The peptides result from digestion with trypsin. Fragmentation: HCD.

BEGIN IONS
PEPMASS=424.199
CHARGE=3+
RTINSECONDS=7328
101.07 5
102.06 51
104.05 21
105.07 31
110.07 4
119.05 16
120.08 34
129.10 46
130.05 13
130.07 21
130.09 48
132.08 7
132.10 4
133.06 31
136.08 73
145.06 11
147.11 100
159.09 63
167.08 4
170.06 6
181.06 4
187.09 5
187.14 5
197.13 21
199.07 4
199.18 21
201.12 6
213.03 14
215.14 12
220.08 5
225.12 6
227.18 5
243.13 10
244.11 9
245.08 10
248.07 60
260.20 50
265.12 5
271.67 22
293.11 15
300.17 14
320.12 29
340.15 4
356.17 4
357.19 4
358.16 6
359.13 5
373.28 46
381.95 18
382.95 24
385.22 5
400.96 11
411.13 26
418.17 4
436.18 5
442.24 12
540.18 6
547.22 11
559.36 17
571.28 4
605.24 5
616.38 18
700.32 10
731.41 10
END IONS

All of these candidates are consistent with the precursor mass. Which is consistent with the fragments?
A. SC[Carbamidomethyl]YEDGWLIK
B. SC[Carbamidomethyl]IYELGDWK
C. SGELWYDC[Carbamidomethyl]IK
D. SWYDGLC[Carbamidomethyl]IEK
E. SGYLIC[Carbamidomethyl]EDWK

A
Counting the matched b and y ions gives 10 for A, 2 for B, 3 for C, 1 for D and 2 for E.

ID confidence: 99%
Ion assignments: 102.06 Imm-E | 129.10 y1-H2O | 130.09 y1-NH3 | 136.08 Imm-Y | 147.11 y1 | 159.09 Imm-W | 187.14 y3^2 | 199.18 internal LI-CO | 220.08 a2 | 227.18 internal LI | 244.11 internal GW | 245.08 internal ED | 248.07 b2 | 260.20 y2 | 265.12 internal YE-CO | 271.67 y4-NH3^2 | 293.11 internal YE | 300.17 internal WL | 357.19 internal GWL | 373.28 y3 | 411.13 b3 | 540.18 b4 | 559.36 y4 | 616.38 y5 | 731.41 y6